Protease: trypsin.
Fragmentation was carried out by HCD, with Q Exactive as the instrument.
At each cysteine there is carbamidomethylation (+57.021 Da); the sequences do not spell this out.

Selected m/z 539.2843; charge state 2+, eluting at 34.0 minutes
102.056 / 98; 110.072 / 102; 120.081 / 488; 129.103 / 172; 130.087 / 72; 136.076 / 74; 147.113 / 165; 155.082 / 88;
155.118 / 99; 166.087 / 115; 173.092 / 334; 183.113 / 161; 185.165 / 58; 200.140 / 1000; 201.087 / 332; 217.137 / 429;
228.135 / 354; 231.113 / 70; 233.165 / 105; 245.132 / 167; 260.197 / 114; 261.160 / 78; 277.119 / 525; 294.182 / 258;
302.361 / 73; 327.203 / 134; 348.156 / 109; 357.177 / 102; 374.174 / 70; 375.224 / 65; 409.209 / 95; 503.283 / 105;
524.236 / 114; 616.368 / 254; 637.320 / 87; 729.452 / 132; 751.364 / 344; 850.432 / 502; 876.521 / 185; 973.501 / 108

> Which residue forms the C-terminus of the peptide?
Lysine, i.e. K.

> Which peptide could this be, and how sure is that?
1) NLVNLDDFK (99%)

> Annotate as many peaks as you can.
147.113 [y1], 294.182 [y2], 409.209 [y3], 524.236 [y4], 637.320 [y5], 751.364 [y6], 850.432 [y7], 228.135 [b2], 327.203 [b3], 129.103 [y1-H2O], 130.087 [y1-NH3], 200.140 [a2], 120.081 [imm. F]

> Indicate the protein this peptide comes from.
DUF853 domain-containing protein (C3928_02030, A0A2S6F6X4), residues 187 to 195 (shared; other genes: 4).

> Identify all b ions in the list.
b2 and b3.